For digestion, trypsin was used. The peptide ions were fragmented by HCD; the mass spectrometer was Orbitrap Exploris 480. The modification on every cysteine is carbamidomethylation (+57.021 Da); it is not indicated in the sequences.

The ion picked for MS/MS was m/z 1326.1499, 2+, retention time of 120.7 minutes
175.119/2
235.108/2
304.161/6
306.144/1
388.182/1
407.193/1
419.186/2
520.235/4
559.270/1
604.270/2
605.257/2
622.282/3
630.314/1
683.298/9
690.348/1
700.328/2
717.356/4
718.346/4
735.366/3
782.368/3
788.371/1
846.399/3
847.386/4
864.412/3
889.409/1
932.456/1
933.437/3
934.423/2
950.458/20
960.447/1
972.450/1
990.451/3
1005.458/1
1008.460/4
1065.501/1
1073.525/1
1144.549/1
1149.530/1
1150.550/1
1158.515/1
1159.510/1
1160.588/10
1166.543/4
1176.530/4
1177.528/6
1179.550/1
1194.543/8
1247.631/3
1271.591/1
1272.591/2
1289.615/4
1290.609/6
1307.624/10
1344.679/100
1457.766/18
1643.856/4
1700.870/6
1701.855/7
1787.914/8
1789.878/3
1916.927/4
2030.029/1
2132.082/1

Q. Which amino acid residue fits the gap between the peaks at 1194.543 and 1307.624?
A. Observed 113.081, residue mass 113.084, matched to leucine or isoleucine (L/I).

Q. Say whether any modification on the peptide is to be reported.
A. Negative.

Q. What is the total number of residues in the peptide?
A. The peptide is 24 residues long.

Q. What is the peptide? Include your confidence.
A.
#1 AYATNTLESGWIPSPLPAVYTDER | 99%

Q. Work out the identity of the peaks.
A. y1 = 175.12, b2 = 235.11, y2 = 304.16, b3 = 306.14, internal ATNT = 388.18, b4 = 407.19, y3 = 419.19, y4 = 520.24, b6-18 = 604.27, b6-17 = 605.26, b6 = 622.28, y5 = 683.30, b7-18 = 717.36, b7-17 = 718.35, b7 = 735.37, y6 = 782.37, b8-18 = 846.40, b8-17 = 847.39, b8 = 864.41, y8-18 = 932.46, b9-18 = 933.44, b9-17 = 934.42, y8 = 950.46, b10-18 = 990.45, b10 = 1008.46, y10 = 1160.59, a11 = 1166.54, b11-18 = 1176.53, b11-17 = 1177.53, b11 = 1194.54, y11 = 1247.63, b12-18 = 1289.62, b12-18+i = 1290.61, b12 = 1307.62, y12 = 1344.68, y13 = 1457.77, y14 = 1643.86, y15 = 1700.87, b16 = 1701.86, y16 = 1787.91, y17 = 1916.93, y18 = 2030.03, b20 = 2132.08

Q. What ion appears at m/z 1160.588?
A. The signal at m/z 1160.588 corresponds to y10, namely the last 10 residues (PLPAVYTDER), charge 1+.